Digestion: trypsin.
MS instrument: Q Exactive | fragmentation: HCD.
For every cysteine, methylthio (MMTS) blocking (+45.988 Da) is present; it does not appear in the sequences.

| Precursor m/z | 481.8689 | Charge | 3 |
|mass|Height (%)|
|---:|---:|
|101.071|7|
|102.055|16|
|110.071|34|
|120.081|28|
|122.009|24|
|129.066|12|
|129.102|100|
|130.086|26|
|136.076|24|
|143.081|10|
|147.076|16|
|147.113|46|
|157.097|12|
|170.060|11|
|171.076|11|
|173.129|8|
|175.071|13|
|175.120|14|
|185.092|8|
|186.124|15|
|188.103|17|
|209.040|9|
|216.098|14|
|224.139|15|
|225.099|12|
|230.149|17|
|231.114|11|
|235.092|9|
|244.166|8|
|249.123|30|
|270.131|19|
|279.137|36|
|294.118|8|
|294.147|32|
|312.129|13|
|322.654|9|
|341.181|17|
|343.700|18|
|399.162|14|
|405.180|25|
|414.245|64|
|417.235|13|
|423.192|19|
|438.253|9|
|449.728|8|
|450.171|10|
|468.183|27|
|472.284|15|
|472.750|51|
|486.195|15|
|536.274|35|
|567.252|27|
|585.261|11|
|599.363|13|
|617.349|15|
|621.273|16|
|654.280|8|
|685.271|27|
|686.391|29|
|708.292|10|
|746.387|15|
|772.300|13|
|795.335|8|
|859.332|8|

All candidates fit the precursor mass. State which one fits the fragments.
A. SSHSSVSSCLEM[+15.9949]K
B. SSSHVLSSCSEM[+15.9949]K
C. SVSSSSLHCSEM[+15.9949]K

Answer: A
How many b and y ions match? 12 for A, 5 for B and 3 for C.

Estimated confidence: high, 99%
Peak annotations: y1 147.11 | y2 294.15 | y3 423.19 | y4 536.27 | y5 685.27 | y6 772.30 | y7 859.33 | b2 175.07 | b3 312.13 | b4 399.16 | b5 486.20 | b6 585.26 | y1-H2O 129.10 | y1-NH3 130.09 | y2-CH4SO 230.15 | y3-H2O 405.18 | y5-CH4SO 621.27 | y7-CH4SO 795.34 | b3-H2O 294.12 | b5-H2O 468.18 | b6-H2O 567.25 | b7-H2O 654.28 | a2 147.08 | imm(E) 102.06 | imm(H) 110.07